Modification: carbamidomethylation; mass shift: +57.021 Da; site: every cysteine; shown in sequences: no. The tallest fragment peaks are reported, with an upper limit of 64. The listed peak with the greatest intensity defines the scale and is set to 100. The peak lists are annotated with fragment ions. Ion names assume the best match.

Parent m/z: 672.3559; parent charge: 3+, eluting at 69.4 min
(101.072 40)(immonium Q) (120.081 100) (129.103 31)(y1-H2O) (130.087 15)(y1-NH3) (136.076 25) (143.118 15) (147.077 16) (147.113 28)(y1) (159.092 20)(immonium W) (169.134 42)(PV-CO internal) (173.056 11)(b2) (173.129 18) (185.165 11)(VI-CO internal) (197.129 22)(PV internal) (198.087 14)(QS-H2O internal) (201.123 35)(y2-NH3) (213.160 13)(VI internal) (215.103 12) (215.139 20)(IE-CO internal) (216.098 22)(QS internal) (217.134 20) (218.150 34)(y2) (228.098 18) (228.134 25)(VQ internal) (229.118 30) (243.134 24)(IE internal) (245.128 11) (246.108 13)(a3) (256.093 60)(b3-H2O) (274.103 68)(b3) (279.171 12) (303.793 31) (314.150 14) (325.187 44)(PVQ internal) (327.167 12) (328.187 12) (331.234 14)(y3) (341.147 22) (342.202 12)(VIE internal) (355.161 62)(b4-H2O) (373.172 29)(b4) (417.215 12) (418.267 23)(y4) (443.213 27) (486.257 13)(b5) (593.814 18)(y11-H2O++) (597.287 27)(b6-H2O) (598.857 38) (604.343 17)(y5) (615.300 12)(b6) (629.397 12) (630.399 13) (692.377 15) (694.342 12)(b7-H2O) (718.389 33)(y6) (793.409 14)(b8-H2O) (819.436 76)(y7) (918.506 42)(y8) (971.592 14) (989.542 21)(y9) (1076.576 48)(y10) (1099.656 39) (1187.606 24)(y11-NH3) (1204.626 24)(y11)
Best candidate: DGTVIEPVQSAVTNWSIAK
Confidence: likely, 75%
Precursor neutral mass: 2014.046 Da

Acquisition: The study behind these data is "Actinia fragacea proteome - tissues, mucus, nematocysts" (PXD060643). Organism(s): Actinia fragacea. The digest was prepared with trypsin. Acquisition: HCD on Q Exactive HF.